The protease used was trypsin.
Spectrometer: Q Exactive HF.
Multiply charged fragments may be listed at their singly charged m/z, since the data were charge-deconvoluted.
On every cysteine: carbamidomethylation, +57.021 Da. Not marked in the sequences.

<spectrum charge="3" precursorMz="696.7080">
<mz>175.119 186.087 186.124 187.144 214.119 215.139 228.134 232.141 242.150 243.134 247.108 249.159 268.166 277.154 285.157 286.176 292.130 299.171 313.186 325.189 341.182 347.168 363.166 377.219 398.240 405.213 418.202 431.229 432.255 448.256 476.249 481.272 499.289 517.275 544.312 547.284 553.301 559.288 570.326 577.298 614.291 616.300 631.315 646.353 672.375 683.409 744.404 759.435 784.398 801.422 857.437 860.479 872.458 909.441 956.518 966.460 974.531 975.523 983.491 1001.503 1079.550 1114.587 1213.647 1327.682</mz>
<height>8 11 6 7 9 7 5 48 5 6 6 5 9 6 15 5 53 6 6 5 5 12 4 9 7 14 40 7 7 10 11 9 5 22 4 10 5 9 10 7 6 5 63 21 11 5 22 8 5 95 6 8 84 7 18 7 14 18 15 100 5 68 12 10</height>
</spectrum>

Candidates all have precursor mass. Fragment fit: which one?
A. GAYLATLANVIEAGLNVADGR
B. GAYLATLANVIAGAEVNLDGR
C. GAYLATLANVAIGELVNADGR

Select A (GAYLATLANVIEAGLNVADGR).

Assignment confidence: 99%
Peaks accounted for: y1+ (175.119), int(AN) (186.087), int(NV-CO) (186.124), int(TL-CO) (187.144), int(NV) (214.119), int(TL) (215.139), int(LN) (228.134), y2+ (232.141), int(AGL) (242.150), int(IE) (243.134), int(YL-CO) (249.159), int(LAT-H2O) (268.166), int(YL) (277.154), int(ANV) (285.157), int(LAT) (286.176), b3+ (292.130), int(LAN) (299.171), y3+ (347.168), a4+ (377.219), int(LANV) (398.240), b4+ (405.213), y4+ (418.202), a5+ (448.256), b5+ (476.249), y5+ (517.275), b6-H2O+ (559.288), b6+ (577.298), y6-NH3+ (614.291), y6+ (631.315), b7-H2O+ (672.375), y7+ (744.404), y8-NH3+ (784.398), y8+ (801.422), y9+ (872.458), b10-H2O+ (956.518), b10+ (974.531), y10-H2O+ (983.491), y10+ (1001.503), y11+ (1114.587), y12+ (1213.647)